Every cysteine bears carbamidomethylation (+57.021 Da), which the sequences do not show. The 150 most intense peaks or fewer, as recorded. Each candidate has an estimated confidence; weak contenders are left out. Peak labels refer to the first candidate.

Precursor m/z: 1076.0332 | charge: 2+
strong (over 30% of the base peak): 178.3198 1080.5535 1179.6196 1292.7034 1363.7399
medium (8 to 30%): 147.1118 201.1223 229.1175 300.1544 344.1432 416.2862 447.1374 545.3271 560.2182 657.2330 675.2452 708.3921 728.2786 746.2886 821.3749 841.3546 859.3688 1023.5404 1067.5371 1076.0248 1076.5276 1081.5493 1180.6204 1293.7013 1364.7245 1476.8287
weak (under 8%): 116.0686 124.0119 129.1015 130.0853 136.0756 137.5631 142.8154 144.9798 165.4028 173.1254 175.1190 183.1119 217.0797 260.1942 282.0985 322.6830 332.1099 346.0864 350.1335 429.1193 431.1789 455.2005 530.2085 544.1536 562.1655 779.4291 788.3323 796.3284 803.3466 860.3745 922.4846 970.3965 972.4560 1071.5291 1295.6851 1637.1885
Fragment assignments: y1-18 = 129.1015, y1-17 = 130.0853, immonium Y = 136.0756, y1 = 147.1118, a2 = 201.1223, internal DT = 217.0797, b2 = 229.1175, y2 = 260.1942, internal DLA = 300.1544, internal DTD = 332.1099, internal DDL = 344.1432, internal DDD = 346.0864, internal YEG = 350.1335, y4 = 416.2862, internal DTDD = 447.1374, y5 = 545.3271, b5 = 560.2182, b6-18 = 657.2330, b6 = 675.2452, y6 = 708.3921, y7 = 779.4291, b7 = 788.3323, b8-18 = 841.3546, b8 = 859.3688, b8 iso1 = 860.3745, y8 = 922.4846, b9 = 972.4560, y9 = 1023.5404, parent-17(2+) = 1067.5371, b10 = 1071.5291, y10 = 1080.5535, y10 iso1 = 1081.5493, y11 = 1179.6196, y11 iso1 = 1180.6204, y12 = 1292.7034, y12 iso1 = 1293.7013, y13 = 1363.7399, y14 = 1476.8287
Peptide: LDTDDDLAIVGTE[Methyl]AYEGVIK
ID confidence: 90%
Mods: methylation on E13
Molecular formula: C94H151N21O36
Intensity explained: 72%
Bonds covered: 15 of 19
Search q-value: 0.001
Protein: S-layer protein (slp, Q6M088)
Residues: 263-282
Taxon: Methanococcus maripaludis
Observed mass: 2150.052 Da
Order taken from the database: L1-D2, T3-D5, G17-V18

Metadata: Material from Methanococcus maripaludis was analysed. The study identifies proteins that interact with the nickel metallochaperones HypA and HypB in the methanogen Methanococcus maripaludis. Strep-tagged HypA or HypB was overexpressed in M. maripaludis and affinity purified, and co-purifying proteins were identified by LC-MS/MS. Cleaved with trypsin. Data acquired on Orbitrap Fusion Lumos.